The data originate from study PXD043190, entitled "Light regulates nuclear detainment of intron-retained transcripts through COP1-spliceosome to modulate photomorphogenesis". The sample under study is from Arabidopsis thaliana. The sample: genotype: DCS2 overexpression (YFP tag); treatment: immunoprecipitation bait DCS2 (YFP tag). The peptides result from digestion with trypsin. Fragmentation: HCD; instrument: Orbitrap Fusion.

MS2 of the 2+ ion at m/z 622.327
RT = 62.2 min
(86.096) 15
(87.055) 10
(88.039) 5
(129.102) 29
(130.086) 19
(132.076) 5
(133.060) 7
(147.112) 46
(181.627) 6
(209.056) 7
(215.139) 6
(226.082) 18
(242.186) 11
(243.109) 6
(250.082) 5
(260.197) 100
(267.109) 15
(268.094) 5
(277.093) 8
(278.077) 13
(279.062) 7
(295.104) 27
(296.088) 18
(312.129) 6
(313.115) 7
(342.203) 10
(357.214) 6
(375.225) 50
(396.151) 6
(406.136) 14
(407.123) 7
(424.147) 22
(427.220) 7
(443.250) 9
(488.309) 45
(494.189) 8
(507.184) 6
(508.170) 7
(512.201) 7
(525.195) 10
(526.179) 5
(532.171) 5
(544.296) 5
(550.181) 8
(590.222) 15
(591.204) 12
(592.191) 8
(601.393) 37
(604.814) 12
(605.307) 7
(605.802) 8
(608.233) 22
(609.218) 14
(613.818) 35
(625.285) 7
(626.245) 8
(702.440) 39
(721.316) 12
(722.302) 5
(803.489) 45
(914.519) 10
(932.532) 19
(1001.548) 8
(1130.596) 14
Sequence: NQS[-18.0106]ETTLLDLK
Estimated confidence: 0.85
Next best: something else, 0.15
Modifications: dehydration on S3 | Matched intensity: 67% | Bond coverage: 9 of 10 | Neutral mass: 1242.639 Da | Order not shown by the fragments: N1-Q2
Interpreted peaks:
mz,ion
86.10,imm. L/I
87.06,a1
88.04,imm. D
129.10,y1-H2O
130.09,y1-NH3
147.11,y1
215.14,internal TL
226.08,b2-NH3
242.19,y2-H2O
243.11,b2
260.20,y2
295.10,b3-NH3
312.13,b3
342.20,internal LLD
357.21,y3-H2O
375.23,y3
424.15,b4-NH3
443.25,internal TLLD
488.31,y4
525.20,b5-NH3
601.39,y5
613.82,p-NH3^2+
626.25,b6-NH3
702.44,y6
803.49,y7
914.52,y8-H2O
932.53,y8
1001.55,y9